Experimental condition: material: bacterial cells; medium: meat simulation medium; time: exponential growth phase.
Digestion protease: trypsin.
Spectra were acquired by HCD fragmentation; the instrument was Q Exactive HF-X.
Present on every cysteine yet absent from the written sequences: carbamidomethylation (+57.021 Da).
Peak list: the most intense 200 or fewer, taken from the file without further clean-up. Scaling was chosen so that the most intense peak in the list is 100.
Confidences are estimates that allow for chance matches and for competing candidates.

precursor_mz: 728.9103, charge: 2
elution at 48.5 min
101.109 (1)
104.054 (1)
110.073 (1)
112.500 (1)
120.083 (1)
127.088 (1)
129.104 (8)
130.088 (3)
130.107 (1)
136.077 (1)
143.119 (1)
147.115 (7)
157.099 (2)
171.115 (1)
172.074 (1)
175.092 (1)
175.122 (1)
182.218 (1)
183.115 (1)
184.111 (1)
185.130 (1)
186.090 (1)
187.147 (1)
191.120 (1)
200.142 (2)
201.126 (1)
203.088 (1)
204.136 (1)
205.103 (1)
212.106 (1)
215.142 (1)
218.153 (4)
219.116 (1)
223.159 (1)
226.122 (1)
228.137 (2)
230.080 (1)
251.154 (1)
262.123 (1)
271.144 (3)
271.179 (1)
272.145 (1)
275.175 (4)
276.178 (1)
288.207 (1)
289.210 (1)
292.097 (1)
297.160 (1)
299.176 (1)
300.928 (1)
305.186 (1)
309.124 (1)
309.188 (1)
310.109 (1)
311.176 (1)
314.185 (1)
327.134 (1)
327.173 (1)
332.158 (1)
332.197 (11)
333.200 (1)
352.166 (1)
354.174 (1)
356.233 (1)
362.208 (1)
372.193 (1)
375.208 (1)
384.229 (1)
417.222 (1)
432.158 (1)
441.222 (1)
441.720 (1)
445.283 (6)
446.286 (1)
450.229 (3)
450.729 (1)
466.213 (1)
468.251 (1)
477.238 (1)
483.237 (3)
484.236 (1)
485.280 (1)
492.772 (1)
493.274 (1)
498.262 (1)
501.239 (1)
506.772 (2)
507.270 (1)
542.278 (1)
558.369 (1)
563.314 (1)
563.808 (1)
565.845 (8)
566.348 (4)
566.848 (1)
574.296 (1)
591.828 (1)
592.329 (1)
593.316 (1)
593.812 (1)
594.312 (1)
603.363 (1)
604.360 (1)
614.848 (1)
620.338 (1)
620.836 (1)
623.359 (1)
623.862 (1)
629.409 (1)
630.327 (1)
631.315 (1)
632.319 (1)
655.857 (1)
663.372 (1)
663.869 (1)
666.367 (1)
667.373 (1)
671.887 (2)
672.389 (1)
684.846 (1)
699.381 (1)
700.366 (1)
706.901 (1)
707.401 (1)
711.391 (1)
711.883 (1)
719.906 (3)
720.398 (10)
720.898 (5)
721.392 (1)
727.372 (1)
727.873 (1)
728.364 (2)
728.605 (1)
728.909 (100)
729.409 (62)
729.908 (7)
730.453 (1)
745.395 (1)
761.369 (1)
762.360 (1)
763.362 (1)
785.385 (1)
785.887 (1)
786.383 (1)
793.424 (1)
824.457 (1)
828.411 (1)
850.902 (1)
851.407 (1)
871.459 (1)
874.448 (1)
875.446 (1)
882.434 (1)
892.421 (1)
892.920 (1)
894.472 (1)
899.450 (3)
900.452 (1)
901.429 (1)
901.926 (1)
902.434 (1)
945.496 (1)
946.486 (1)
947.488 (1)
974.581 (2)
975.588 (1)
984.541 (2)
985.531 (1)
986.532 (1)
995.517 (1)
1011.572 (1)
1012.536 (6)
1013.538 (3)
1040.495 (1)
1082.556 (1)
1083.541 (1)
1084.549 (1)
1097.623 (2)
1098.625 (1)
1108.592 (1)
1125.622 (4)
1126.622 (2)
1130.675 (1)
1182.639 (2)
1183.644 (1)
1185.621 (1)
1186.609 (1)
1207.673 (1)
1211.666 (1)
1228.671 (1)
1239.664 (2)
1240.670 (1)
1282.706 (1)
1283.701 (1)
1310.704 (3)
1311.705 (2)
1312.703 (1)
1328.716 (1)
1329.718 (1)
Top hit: NPDRPFTAIIGGAK 99%
Modifications: none
Chemical formula: C65H105N19O19
Precursor mass error: +15.5 ppm
Share of listed intensity explained: 85%
Backbone bonds with an ion: 11 of 13
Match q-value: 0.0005
From protein: Phosphoglycerate kinase (pgk, A0A1D2KJJ8)
Taxon: Brochothrix thermosphacta
Specificity: one end was not made by the enzyme
Order not shown by the fragments: P5-T7
Assignments: 147.115 -> y1 | 218.153 -> y2 | 275.175 -> y3 | 332.197 -> y4 | 445.283 -> y5 | 558.369 -> y6 | 629.409 -> y7 | 974.581 -> y10 | 1130.675 -> y11 | 565.845 -> y11++ | 623.359 -> y12++ | 671.887 -> y13++ | 212.106 -> b2 | 327.134 -> b3 | 483.237 -> b4 | 828.411 -> b7 | 899.450 -> b8 | 450.229 -> b8++ | 1012.536 -> b9 | 506.772 -> b9++ | 1125.622 -> b10 | 563.314 -> b10++ | 1182.639 -> b11 | 591.828 -> b11++ | 1239.664 -> b12 | 620.338 -> b12++ | 1310.704 -> b13 | 655.857 -> b13++ | 129.104 -> y1-H2O | 130.088 -> y1-NH3 | 200.142 -> y2-H2O | 201.126 -> y2-NH3 | 314.185 -> y4-H2O | 614.848 -> y12-NH3++ | 663.372 -> y13-NH3++ | 309.124 -> b3-H2O | 310.109 -> b3-NH3 | 466.213 -> b4-NH3 | 441.222 -> b8-H2O++ | 995.517 -> b9-NH3 | 498.262 -> b9-NH3++ | 1108.592 -> b10-NH3 | 184.111 -> a2 | 871.459 -> a8 | 984.541 -> a9 | 1097.623 -> a10 | 1211.666 -> a12 | 1282.706 -> a13 | 719.906 -> precursor-H2O++ | 720.398 -> precursor-NH3++ | 728.909 -> precursor++ | 143.119 -> internal-IG-CO | 171.115 -> internal-IG | 185.130 -> internal-AI | 186.090 -> internal-GGA | 228.137 -> internal-IGG | 299.176 -> internal-IGGA | 417.222 -> internal-PFTA | 101.109 -> imm(K) | 120.083 -> imm(F) | 130.107 -> y1-H2O M+1 | 276.178 -> y3 M+1 | 333.200 -> y4 M+1 | 441.720 -> b8-H2O++ M+1 | 446.286 -> y5 M+1 | 450.729 -> b8++ M+1 | 484.236 -> b4 M+1 | 507.270 -> b9++ M+1 | 566.348 -> y11++ M+1 | 566.848 -> y11++ M+2 | 592.329 -> b11++ M+1 | 620.836 -> b12++ M+1 | 623.862 -> y12++ M+1 | 663.869 -> y13-NH3++ M+1 | 672.389 -> y13++ M+1 | 720.898 -> precursor-NH3++ M+1 | 729.409 -> precursor++ M+1 | 729.908 -> precursor++ M+2 | 900.452 -> b8 M+1 | 975.588 -> y10 M+1 | 1013.538 -> b9 M+1 | 1098.625 -> a10 M+1 | 1126.622 -> b10 M+1 | 1183.644 -> b11 M+1 | 1240.670 -> b12 M+1 | 1283.701 -> a13 M+1 | 1311.705 -> b13 M+1 | 1312.703 -> b13 M+2